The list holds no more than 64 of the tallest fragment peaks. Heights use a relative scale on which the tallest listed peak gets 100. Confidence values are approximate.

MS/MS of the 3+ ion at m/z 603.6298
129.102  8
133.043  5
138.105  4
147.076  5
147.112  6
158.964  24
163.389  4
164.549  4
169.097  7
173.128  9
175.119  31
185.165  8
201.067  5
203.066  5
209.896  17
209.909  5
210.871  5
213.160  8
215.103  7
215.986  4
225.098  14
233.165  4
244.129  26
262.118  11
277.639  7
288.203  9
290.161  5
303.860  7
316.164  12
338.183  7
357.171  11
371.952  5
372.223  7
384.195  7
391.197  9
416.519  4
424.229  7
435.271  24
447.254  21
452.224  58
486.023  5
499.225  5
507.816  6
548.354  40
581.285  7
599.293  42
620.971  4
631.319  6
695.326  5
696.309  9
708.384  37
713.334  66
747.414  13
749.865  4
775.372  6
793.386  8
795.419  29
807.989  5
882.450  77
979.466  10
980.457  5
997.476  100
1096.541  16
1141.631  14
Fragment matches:
y8 997.476
y7 882.450
b6 713.334
b4 452.224
b5 599.293
y4 548.354
y5 708.384
y1 175.119
y6 795.419
y3 435.271
y9 1096.541
b2 225.098
internal NF 262.118
b6++ 357.171
y8-H2O 979.466
y2 288.203
b6-NH3 696.309
b3 338.183
b5-H2O 581.285
internal VD 215.103
a4 424.229
b6-H2O 695.326
y8-NH3 980.457
b9-NH3++ 499.225
immonium C(cam) 133.043
internal DS 203.066
Peptide: HSLNFNVDSSC[+57.0215]LFLR - 0.99
PTMs: carbamidomethylation on C11
Monoisotopic mass: 1807.8676 Da
Error: +0.0 ppm
Intensity explained: 67%
Bonds covered: 13 of 14
Organism: Nitrososphaera viennensis
Stretches of unproven order: H1-S2

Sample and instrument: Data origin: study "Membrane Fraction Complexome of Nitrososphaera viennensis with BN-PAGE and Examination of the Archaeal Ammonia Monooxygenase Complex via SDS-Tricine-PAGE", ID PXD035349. The sample was obtained from Nitrososphaera viennensis EN76. Proteins were proteolysed with trypsin. These spectra were measured on Q Exactive HF. These are deconvoluted peaks, so an ion of higher charge, the precursor included, can appear at its 1+ m/z.